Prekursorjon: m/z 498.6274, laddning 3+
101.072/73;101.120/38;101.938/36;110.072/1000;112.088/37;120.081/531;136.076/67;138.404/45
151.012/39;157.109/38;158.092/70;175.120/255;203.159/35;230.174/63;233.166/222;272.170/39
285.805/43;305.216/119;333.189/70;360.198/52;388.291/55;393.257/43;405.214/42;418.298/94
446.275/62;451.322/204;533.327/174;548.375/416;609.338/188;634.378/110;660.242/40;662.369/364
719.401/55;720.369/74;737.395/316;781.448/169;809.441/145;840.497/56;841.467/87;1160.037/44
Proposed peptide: (tmtpro)-IDEFHPK(tmtpro) (99%)
Mods: a TMTpro tag on the N-terminus and a TMTpro tag on K7
Calculated monoisotopic mass: 1492.8535 Da
Mass error: +4.6 ppm
Share of listed intensity explained: 59%
Bond coverage: 6 of 6
Organism: Mus musculus
Observed mass: 1492.860 Da
Residues whose order the peaks leave open: none
Peak identities: {"451.322": "y1 +K(tmtpro)", "548.375": "y2 +P", "418.298": "b1 +(tmtpro)-I", "533.327": "b2 +D", "662.369": "b3 +E", "809.441": "b4 +F", "634.378": "a3", "781.448": "a4", "110.072": "imm H", "120.081": "imm F", "305.216": "whole tag"}

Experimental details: The material is from Mus musculus. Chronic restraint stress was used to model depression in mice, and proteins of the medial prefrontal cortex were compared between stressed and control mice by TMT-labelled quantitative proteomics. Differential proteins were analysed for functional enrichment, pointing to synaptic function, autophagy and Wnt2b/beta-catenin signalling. Digest: trypsin. Instrument used: Orbitrap Fusion Lumos.